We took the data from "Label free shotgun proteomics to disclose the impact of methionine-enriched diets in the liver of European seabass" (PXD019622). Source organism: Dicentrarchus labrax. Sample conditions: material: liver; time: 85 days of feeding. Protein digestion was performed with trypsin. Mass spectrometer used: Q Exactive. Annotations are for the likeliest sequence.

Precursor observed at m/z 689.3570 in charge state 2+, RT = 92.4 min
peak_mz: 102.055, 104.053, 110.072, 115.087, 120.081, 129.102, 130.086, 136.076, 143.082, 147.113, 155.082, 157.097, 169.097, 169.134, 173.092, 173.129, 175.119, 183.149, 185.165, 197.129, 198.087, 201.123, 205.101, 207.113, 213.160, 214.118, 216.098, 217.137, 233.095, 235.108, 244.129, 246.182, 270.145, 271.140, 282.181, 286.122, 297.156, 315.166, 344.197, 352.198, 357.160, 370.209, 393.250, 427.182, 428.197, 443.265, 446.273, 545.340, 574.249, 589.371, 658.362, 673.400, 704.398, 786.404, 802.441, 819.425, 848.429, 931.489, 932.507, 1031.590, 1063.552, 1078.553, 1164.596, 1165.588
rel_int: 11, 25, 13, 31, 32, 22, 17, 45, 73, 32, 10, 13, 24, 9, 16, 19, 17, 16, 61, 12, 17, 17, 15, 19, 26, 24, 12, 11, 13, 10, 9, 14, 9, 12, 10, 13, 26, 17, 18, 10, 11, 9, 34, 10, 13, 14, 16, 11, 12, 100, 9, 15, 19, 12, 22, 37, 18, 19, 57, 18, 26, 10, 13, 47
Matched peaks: 589.371 = y5 | 143.082 = b2 | 932.507 = y8 | 819.425 = y7 | 393.250 = y3 | 147.113 = y1 | 120.081 = immonium F | 115.087 = a2 | 297.156 = b4-H2O | 1063.552 = y9 | 104.053 = immonium M | 214.118 = b3 | 129.102 = y1-H2O | 704.398 = y6 | 344.197 = internal PVF | 130.086 = y1-NH3 | 315.166 = b4 | 173.092 = internal AT | 205.101 = internal TM-CO | 246.182 = y2 | 443.265 = internal PVFV | 1164.596 = y10 | 428.197 = b5-H2O | 233.095 = internal TM | 197.129 = internal PV | 155.082 = internal AT-H2O | 427.182 = internal DDPV | 244.129 = internal AAT | 169.134 = internal PV-CO
Interpretation: AAATMLDDPVFVK, 0.99
Molecular formula: C62H100N14O19S; Calculated mass: 1376.7010 Da; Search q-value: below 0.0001; Observed mass: 1376.699 Da